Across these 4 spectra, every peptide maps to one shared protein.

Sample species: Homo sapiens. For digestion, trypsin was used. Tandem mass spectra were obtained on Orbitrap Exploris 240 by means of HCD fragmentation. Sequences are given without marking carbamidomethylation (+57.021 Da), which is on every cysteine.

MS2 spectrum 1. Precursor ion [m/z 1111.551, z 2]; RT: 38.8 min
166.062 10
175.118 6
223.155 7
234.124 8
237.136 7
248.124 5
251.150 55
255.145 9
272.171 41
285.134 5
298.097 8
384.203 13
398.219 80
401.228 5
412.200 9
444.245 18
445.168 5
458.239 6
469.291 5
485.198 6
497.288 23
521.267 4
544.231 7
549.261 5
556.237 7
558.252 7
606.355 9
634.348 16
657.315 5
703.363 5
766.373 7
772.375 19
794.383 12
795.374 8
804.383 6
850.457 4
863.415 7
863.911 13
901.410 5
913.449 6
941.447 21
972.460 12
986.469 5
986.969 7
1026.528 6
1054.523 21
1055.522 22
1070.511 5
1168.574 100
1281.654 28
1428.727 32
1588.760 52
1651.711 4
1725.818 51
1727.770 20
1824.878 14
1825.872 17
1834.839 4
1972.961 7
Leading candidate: LHFVHCFLPVAEGWAGEPR (prob. 99%)
Peak identities:
m/z 1168.574: y11
m/z 398.219: b3
m/z 251.150: b2
m/z 1588.760: y14
m/z 1725.818: y15
m/z 272.171: y2
m/z 1428.727: y13
m/z 1281.654: y12
m/z 497.288: b4
m/z 1055.522: b8 isotope
m/z 1054.523: b8
m/z 941.447: b7
m/z 772.375: y7
m/z 1825.872: y16 isotope
m/z 634.348: b5
m/z 1824.878: y16
m/z 384.203: HFV internal
m/z 863.911: y15²⁺ isotope
m/z 972.460: y9
m/z 794.383: b6
m/z 606.355: a5
m/z 255.145: y2-NH3
m/z 298.097: HC internal
m/z 223.155: a2
m/z 558.252: HCFL internal
m/z 237.136: VH internal
m/z 986.969: y17²⁺ isotope
m/z 863.415: y15²⁺
m/z 544.231: FVHC internal
m/z 175.118: y1
m/z 1026.528: a8
m/z 458.239: y4
m/z 913.449: a7
m/z 469.291: a4
m/z 285.134: HF internal
m/z 986.469: y17²⁺
m/z 445.168: HCF internal
m/z 901.410: y8

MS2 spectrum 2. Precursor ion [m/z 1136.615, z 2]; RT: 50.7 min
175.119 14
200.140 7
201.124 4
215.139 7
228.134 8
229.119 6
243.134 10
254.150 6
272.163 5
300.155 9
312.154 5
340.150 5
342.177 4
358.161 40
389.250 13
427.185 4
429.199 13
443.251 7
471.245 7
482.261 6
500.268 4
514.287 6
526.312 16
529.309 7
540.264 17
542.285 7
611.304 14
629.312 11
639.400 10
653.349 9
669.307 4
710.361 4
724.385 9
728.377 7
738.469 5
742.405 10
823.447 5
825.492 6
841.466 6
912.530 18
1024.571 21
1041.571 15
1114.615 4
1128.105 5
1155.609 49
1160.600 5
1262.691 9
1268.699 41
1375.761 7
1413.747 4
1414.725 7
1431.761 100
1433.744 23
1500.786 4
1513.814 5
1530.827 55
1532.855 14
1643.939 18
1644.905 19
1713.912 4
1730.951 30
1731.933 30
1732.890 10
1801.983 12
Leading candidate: LEDLASLVYLNESSVLHTLR (prob. 99%)
Peak identities:
m/z 1431.761: y12
m/z 1530.827: y13
m/z 1155.609: y10
m/z 1268.699: y11
m/z 358.161: b3
m/z 1730.951: y15
m/z 912.530: y8
m/z 1643.939: y14
m/z 526.312: y4
m/z 1041.571: y9
m/z 611.304: b6-H2O
m/z 175.119: y1
m/z 429.199: EDLA internal
m/z 389.250: y3
m/z 1801.983: y16
m/z 629.312: b6
m/z 639.400: y5
m/z 742.405: b7
m/z 243.134: b2
m/z 724.385: b7-H2O
m/z 300.155: DLA internal
m/z 228.134: LN internal
m/z 542.285: b5
m/z 471.245: b4
m/z 1414.725: y12-NH3
m/z 443.251: a4
m/z 215.139: a2
m/z 200.140: LN-CO internal
m/z 841.466: b8
m/z 825.492: y7
m/z 254.150: LAS-H2O internal
m/z 514.287: a5
m/z 229.119: DL internal
m/z 272.163: LAS internal
m/z 823.447: b8-H2O
m/z 1513.814: y13-NH3
m/z 340.150: b3-H2O
m/z 1128.105: prec-NH3²⁺
m/z 738.469: y6
m/z 1413.747: y12-H2O
m/z 201.124: SL internal
m/z 1713.912: y15-NH3

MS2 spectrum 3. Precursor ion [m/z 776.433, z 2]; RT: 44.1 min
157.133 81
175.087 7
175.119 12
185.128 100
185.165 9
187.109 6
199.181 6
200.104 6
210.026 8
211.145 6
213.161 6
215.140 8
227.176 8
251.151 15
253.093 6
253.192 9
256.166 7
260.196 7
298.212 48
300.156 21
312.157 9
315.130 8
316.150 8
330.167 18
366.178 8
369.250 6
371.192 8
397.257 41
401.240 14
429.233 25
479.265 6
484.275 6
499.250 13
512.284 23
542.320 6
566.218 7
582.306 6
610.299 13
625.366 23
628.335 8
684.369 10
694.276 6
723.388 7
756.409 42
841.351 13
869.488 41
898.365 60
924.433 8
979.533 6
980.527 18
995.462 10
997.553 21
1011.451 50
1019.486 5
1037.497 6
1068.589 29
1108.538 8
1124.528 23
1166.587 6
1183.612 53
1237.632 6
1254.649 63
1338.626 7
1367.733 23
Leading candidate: ALLADAQLMLDHLK (prob. 99%)
Peak identities:
m/z 185.128: b2
m/z 157.133: a2
m/z 1254.649: y11
m/z 1183.612: y10
m/z 298.212: b3
m/z 756.409: y6
m/z 869.488: y7
m/z 397.257: y3
m/z 1068.589: y9
m/z 625.366: y5
m/z 512.284: y4
m/z 1367.733: y12
m/z 300.156: LAD internal
m/z 997.553: y8
m/z 980.527: y8-NH3
m/z 251.151: HL internal
m/z 684.369: y12²⁺
m/z 371.192: LADA internal
m/z 315.130: DAQ internal
m/z 366.178: LDH internal
m/z 227.176: LL internal
m/z 260.196: y2
m/z 253.093: DH internal
m/z 199.181: LL-CO internal
m/z 484.275: b5
m/z 1166.587: y10-NH3
m/z 369.250: b4
m/z 979.533: y8-H2O
m/z 200.104: AQ internal
m/z 1237.632: y11-NH3

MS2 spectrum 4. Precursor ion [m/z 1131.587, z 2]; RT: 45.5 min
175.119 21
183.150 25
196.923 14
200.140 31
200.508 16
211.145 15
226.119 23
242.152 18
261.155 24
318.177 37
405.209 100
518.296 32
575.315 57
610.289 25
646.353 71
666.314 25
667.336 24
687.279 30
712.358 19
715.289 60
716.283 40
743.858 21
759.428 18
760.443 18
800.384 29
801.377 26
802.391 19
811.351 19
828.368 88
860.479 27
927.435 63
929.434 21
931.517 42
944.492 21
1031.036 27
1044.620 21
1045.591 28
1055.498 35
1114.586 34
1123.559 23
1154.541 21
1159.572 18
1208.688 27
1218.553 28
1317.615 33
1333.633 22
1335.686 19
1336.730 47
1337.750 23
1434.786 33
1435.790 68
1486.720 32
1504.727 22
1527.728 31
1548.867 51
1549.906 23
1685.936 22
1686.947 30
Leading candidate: TTSCQHLVQYLATIAGISGNK (prob. 99%)
Peak identities:
m/z 405.209: y4
m/z 828.368: b7
m/z 646.353: y7
m/z 927.435: b8
m/z 715.289: b6
m/z 575.315: y6
m/z 931.517: y10
m/z 318.177: y3
m/z 1055.498: b9
m/z 1434.786: y14
m/z 1486.720: b13-NH3
m/z 518.296: y5
m/z 800.384: b14-NH3²⁺
m/z 1218.553: b10
m/z 860.479: y9
m/z 666.314: b11²⁺
m/z 261.155: y2
m/z 743.858: b13-NH3²⁺
m/z 1044.620: y11
m/z 811.351: b7-NH3
m/z 759.428: y8

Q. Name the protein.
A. Unconventional myosin-XVIIIa (MYO18A, Q92614).